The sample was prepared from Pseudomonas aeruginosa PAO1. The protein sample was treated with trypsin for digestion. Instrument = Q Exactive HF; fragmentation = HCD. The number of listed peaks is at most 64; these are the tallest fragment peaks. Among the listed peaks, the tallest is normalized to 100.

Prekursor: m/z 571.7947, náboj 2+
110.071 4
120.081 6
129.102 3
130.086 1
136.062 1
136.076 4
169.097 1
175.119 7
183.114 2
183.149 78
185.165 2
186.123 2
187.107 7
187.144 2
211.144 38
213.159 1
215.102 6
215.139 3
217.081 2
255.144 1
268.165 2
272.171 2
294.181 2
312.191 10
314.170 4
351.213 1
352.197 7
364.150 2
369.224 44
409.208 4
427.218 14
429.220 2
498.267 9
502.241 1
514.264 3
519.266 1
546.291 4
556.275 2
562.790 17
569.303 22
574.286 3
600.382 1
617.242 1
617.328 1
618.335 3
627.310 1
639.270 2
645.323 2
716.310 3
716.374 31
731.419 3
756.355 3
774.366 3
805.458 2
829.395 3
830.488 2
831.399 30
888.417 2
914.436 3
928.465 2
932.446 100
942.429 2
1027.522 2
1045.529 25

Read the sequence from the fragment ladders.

The neutral mass calculated from the precursor m/z 571.7947 and charge 2+ is 1141.575 Da.

For the y series, read from the C-terminus and start from water plus a proton (19.018):
y1 175.119: +156.101 = R
y2 272.171: +97.052 = P
y3 369.224: +97.053 = P
y4 498.267: +129.043 = E
y5 569.303: +71.036 = A
y6 716.374: +147.071 = F
y7 831.399: +115.025 = D
y8 932.446: +101.047 = T
y9 1045.529: +113.083 = L/I
Beyond the last y ion, up to the whole peptide (MH+): 97.05 = P

b ions: N-terminus first, starting mass one proton (1.007):
b2 211.144: +210.137 = perhaps L/I + P (order unknown)
b3 312.191: +101.047 = T
b4 427.218: +115.027 = D
b5 574.286: +147.068 = F
b6 645.323: +71.037 = A
b7 774.366: +129.043 = E
MH+ minus water minus the last b ion: 350.21 = residues not identified by this step

The spectrum is assigned to PLTDFAEPPR, calculated mass 1141.577 Da. The masses do not tell L from I, so that choice is not read from the ladders.

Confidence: 99%
Labelled peaks: 175.12 (y1), 272.17 (y2), 369.22 (y3), 498.27 (y4), 569.30 (y5), 716.37 (y6), 831.40 (y7), 932.45 (y8), 1045.53 (y9), 211.14 (b2), 312.19 (b3), 427.22 (b4), 574.29 (b5), 645.32 (b6), 774.37 (b7), 255.14 (y2-NH3), 351.21 (y3-H2O), 352.20 (y3-NH3), 914.44 (y8-H2O), 1027.52 (y9-H2O), 514.26 (y9-H2O²⁺), 294.18 (b3-H2O), 409.21 (b4-H2O), 556.28 (b5-H2O), 627.31 (b6-H2O), 756.36 (b7-H2O), 183.15 (a2), 546.29 (a5), 617.33 (a6), 562.79 (precursor-H2O²⁺), 187.14 (LT-CO internal), 215.14 (LT internal), 217.08 (TD internal), 364.15 (TDF internal), 120.08 (immonium F)